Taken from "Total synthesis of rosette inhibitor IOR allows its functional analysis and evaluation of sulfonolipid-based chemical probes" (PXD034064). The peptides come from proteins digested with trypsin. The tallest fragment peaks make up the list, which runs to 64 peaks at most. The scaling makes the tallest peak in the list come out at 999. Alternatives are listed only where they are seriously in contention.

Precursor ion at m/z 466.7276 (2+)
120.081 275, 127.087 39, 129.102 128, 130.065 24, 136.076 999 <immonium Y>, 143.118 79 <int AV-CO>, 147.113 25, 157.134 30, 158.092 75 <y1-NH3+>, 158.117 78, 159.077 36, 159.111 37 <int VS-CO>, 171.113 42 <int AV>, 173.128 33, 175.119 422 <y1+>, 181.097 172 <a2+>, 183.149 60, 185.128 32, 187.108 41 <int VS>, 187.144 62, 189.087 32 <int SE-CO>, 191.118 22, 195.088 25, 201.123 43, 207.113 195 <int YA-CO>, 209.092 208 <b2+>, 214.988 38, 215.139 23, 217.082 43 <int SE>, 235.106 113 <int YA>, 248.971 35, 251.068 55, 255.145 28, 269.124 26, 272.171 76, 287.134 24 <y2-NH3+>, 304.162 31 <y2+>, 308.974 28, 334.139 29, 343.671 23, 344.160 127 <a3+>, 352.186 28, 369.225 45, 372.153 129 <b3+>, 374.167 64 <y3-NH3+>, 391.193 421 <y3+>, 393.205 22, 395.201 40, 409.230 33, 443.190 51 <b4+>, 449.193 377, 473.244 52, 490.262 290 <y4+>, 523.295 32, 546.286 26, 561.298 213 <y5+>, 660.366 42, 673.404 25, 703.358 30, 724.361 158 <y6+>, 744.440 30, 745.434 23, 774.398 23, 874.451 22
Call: [Gln->pyro-Glu]-QPYAVSER, probability 0.99
Mass error: +0.8 ppm; Share of listed intensity explained: 65%; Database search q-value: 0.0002; Protein: Ras2 (PTSG_04610, F2U7X6); Protein positions: 50-57; Species: Salpingoeca rosetta; Neutral mass: 931.441 Da; Residues whose order the peaks leave open: Q1-P2